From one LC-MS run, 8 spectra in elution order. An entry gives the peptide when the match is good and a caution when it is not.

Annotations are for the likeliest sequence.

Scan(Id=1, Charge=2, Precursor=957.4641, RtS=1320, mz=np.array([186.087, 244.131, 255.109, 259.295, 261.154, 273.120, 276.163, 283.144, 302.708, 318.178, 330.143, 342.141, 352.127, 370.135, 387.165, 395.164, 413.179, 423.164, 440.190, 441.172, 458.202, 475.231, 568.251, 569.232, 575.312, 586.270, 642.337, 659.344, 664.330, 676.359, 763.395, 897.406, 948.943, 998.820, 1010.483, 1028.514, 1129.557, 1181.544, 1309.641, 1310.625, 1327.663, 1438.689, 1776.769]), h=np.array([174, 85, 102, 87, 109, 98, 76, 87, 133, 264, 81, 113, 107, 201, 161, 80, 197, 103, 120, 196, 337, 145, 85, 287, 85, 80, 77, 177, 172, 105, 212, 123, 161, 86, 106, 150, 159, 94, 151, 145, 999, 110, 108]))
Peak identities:
261.15,y2 +NK
318.18,y3 +G
575.31,y6 +GSL
676.36,y7 +T
763.40,y8 +S
1028.51,y10 +HQ
1129.56,y11 +T
1327.66,y13 +PT
664.33,y13 2+
186.09,b3 +AGG
273.12,b4 +S
387.17,b5 +N
458.20,b6 +A
244.13,y2-NH3
659.34,y7-NH3
1010.48,y10-H2O
1309.64,y13-H2O
1310.63,y13-NH3
1438.69,y14-NH3
255.11,b4-H2O
370.14,b5-NH3
440.19,b6-H2O
441.17,b6-NH3
568.25,b7-H2O
569.23,b7-NH3
330.14,int GSNA
Peptide call: AGGSNAQPTTHQSTGSLGNK isolated at M+1, probability 0.99
Molecular formula: C76H125N27O31

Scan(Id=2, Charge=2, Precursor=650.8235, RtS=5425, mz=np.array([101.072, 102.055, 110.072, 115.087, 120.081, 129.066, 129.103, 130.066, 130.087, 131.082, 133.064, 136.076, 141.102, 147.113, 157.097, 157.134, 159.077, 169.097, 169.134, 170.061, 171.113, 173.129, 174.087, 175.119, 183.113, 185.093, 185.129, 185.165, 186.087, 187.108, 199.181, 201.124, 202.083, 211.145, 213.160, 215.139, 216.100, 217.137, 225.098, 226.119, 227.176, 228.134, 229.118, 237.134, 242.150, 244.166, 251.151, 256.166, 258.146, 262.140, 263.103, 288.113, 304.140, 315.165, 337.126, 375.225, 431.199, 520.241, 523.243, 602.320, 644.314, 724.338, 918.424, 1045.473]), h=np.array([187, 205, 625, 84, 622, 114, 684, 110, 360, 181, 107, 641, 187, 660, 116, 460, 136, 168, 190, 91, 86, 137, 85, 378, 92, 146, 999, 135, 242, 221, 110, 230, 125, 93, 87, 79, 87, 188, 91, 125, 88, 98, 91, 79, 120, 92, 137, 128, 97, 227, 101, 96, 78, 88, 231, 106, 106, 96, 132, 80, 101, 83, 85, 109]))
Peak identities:
147.11,y1 +K
262.14,y2 +D
375.23,y3 +L
724.34,y5 +WM[Dioxidation]
431.20,y6 2+ +H
1045.47,y8 +PS
523.24,y8 2+
185.13,b2 +LA
256.17,b3 +A
129.10,y1-H2O
130.09,y1-NH3
520.24,y4-H2O
157.13,a2
110.07,H immonium
Peptide call: LAAPSHWM[Dioxidation]LDK, probability 0.70 / LAAPSHW[Dioxidation]MLDK, probability 0.20

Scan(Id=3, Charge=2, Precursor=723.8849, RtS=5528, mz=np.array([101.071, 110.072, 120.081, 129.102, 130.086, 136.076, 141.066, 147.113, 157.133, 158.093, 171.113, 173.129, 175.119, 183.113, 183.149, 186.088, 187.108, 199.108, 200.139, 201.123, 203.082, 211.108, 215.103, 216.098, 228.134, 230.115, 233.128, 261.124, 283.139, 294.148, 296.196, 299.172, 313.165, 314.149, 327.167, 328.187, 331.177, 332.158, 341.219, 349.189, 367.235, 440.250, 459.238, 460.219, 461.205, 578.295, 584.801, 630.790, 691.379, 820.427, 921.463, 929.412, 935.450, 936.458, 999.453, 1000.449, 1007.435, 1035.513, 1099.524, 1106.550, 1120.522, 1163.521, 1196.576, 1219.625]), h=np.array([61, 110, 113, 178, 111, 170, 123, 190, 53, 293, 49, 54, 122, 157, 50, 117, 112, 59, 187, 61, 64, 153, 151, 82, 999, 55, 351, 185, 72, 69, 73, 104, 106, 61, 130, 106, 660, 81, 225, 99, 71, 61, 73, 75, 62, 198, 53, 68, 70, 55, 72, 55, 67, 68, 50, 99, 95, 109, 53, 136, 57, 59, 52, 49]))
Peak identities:
147.11,y1 +K
349.19,y2 +W[Oxidation]
578.30,y4 +TQ
691.38,y5 +I
820.43,y6 +E
921.46,y7 +T
1035.51,y8 +N
1106.55,y9 +A
1219.63,y10 +L
228.13,b2 +LN
341.22,b3 +L
129.10,y1-H2O
130.09,y1-NH3
331.18,y2-H2O
332.16,y2-NH3
459.24,y3-H2O
460.22,y3-NH3
211.11,b2-NH3
200.14,a2
299.17,int NLA
101.07,Q immonium
Peptide call: LNLANTEITQW[Oxidation]K, probability 0.90
Molecular formula: C64H103N17O21

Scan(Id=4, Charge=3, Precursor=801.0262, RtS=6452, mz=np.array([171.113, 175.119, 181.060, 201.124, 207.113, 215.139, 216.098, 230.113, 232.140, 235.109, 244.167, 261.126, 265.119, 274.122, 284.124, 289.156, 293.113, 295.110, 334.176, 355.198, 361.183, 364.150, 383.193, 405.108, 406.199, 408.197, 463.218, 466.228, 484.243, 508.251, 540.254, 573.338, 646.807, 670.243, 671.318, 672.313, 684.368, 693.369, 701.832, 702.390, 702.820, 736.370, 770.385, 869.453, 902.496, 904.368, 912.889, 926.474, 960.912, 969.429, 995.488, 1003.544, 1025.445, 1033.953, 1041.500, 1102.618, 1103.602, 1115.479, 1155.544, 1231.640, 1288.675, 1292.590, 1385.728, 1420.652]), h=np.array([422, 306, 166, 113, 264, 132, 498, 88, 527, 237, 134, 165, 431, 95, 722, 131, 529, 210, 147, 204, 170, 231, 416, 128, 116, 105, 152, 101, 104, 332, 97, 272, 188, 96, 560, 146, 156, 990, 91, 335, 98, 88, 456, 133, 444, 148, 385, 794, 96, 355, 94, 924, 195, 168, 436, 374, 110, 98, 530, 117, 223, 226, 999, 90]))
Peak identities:
175.12,y1 +R
232.14,y2 +G
361.18,y3 +E
508.25,y4 +F
671.32,y5 +Y
770.39,y6 +V
869.45,y7 +V
926.47,y8 +G
1041.50,y9 +N[Deamidated]
1155.54,y10 +N
646.81,y11 2+ +H
1420.65,y12 +Q
912.89,y15 2+ +C[Carbamidomethyl]ED
969.43,y16 2+ +L
1033.95,y17 2+ +E
1115.48,y18 2+ +Y
171.11,b2 +VA
334.18,b3 +Y
463.22,b4 +E
701.83,y12-H2O 2+
904.37,y15-NH3 2+
960.91,y16-NH3 2+
1025.45,y17-NH3 2+
364.15,int AYE
405.11,int C[Carbamidomethyl]ED
406.20,int YEL
Peptide call: VAYELC[Carbamidomethyl]EDQHNN[Deamidated]GVVYFEGR isolated at M+1, probability 0.90
Molecular formula: C104H150N28O36S

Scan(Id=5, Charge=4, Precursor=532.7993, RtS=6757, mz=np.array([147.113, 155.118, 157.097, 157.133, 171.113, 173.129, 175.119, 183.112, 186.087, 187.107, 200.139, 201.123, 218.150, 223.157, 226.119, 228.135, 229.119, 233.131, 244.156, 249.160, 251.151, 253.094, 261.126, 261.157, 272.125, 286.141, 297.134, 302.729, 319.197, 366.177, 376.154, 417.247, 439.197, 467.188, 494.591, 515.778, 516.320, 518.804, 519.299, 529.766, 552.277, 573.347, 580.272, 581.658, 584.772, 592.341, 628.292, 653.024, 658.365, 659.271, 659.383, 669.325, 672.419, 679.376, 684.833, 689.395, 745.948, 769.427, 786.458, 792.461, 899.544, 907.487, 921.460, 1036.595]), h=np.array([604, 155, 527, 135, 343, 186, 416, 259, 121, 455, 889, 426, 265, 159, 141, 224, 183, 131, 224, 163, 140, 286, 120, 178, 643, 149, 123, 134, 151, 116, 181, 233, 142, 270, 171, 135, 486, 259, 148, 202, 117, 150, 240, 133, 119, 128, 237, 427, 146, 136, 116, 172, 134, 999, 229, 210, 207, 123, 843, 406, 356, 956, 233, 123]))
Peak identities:
147.11,y1 +K
218.15,y2 +A
573.35,y5 +QRA
672.42,y6 +V
786.46,y7 +N
899.54,y8 +I
1036.60,y9 +H
518.80,y9 2+
689.40,y12 2+ +VIE
745.95,y13 2+ +L
581.66,y15 3+ +DH
653.02,y17 3+ +DV
171.11,b2 +GL
286.14,b3 +D
200.14,y2-H2O
201.12,y2-NH3
769.43,y7-NH3
366.18,int DHL
467.19,int DVDH
Peptide call: GLDVDHLVIEHINVQRAAK isolated at M+1, probability 0.99
Molecular formula: C93H155N29O28

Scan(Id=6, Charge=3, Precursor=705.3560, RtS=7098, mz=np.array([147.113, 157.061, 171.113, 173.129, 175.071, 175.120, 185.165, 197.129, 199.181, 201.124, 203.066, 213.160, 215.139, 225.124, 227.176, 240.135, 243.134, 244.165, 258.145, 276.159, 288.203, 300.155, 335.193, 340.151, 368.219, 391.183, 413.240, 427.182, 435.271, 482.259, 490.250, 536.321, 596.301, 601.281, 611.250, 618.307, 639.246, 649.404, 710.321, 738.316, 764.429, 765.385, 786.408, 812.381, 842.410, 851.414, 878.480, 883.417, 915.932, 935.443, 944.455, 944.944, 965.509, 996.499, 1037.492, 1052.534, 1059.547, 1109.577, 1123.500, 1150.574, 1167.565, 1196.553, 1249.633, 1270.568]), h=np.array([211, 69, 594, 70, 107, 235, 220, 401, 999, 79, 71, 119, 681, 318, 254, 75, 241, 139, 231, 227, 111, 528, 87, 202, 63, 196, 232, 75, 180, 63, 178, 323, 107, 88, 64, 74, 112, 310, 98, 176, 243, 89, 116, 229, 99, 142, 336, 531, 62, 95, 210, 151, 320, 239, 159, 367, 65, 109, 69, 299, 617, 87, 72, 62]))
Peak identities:
147.11,y1 +K
276.16,y2 +E
391.18,y3 +D
490.25,y4 +V
618.31,y5 +Q
765.39,y6 +F
1037.49,y9 +SNA
1150.57,y10 +L
1249.63,y11 +V
786.41,y14 2+ +GQH
915.93,y17 2+ +SGN[Deamidated]
944.46,y18 2+ +G
227.18,b2 +LL
258.15,y2-H2O
601.28,y5-NH3
935.44,y18-H2O 2+
1059.55,b11-H2O
199.18,a2
Peptide call: LLGSGN[Deamidated]GQHVLSNAFQVDEK, probability 0.90
Molecular formula: C91H144N26O32

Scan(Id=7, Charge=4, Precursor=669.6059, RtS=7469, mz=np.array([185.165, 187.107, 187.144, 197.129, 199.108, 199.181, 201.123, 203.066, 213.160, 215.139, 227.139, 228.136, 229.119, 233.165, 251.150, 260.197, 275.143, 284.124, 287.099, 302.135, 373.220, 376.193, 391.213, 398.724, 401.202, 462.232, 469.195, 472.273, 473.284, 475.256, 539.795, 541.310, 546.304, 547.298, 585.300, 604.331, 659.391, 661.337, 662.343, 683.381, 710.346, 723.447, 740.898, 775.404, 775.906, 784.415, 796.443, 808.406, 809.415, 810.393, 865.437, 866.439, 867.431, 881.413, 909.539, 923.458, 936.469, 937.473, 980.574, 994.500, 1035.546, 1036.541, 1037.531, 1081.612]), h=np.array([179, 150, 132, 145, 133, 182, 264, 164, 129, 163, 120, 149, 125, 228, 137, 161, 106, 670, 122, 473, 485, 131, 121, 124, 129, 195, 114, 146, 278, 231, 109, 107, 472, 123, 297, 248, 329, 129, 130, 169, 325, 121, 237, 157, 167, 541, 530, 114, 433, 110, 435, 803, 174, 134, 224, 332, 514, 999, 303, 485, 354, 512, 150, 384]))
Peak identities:
376.19,y3 +NSR
475.26,y4 +V
546.30,y5 +A
659.39,y6 +L
796.44,y7 +H
398.72,y7 2+
909.54,y8 +L
980.57,y9 +A
1081.61,y10 +T
541.31,y10 2+
683.38,y13 2+ +GNL
740.90,y14 2+ +N[Deamidated]
784.42,y15 2+ +S
710.35,b7
809.42,b8 +V
923.46,b9 +N
462.23,b9 2+
994.50,b10 +A
775.40,y15-H2O 2+
775.91,y15-NH3 2+
199.18,a2
284.12,int SDV-H2O
287.10,int N[Deamidated]GN
302.14,int SDV
Peptide call: LLSHGSDVNALSN[Deamidated]GNLTALHLAVNSR isolated at M+1, probability 0.90
Molecular formula: C113H188N36O39

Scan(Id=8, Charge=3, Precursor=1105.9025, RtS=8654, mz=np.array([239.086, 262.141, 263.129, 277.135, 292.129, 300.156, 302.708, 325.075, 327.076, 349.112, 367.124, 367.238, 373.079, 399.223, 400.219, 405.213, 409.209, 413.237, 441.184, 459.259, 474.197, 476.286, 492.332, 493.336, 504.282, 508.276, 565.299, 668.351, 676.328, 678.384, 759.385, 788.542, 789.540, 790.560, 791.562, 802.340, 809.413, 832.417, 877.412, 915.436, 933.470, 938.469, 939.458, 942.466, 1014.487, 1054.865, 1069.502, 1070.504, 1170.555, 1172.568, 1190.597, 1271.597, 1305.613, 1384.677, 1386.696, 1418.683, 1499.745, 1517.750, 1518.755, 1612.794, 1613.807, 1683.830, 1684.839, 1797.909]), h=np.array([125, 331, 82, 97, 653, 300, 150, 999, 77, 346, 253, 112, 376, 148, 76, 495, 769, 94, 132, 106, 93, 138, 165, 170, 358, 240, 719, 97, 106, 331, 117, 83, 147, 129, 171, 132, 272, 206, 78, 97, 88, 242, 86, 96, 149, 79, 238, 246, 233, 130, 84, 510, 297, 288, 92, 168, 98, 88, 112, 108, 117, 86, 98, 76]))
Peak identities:
262.14,y2 +DK
409.21,y3 +F
508.28,y4 +V
565.30,y5 +G
678.38,y6 +L
809.41,y7 +M
938.47,y8 +E
1069.50,y9 +M
1170.56,y10 +T
1271.60,y11 +T
1384.68,y12 +L
1612.79,y14 +DI
1683.83,y15 +A
1613.81,y30 2+
292.13,b3 +SGF
405.21,b4 +L
504.28,b5 +V
676.33,b7 +GD
832.42,b9 +GV
933.47,b10 +T
1190.60,b12 +WA
1305.61,b13 +D
1418.68,b14 +L
1517.75,b15 +V
1172.57,b12-H2O
1499.75,b15-H2O
476.29,a5
300.16,int ADL
399.22,int ADLV
413.24,int IADI
474.20,int TWAD
1070.50,y9 M+1
1518.76,b15 M+1
1684.84,y15 M+1
Peptide call: SGFLVGDGVTWADLVIADILTTMEMLGVFDK isolated at M+2, probability 0.99
Molecular formula: C151H237N33O46S2

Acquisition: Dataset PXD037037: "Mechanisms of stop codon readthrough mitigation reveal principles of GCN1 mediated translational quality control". The study's record names Caenorhabditis elegans and Homo sapiens. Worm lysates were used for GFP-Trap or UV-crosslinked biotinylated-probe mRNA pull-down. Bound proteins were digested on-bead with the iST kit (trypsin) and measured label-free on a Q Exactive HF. The peptides result from digestion with trypsin. Instrument = Q Exactive HF; fragmentation = HCD.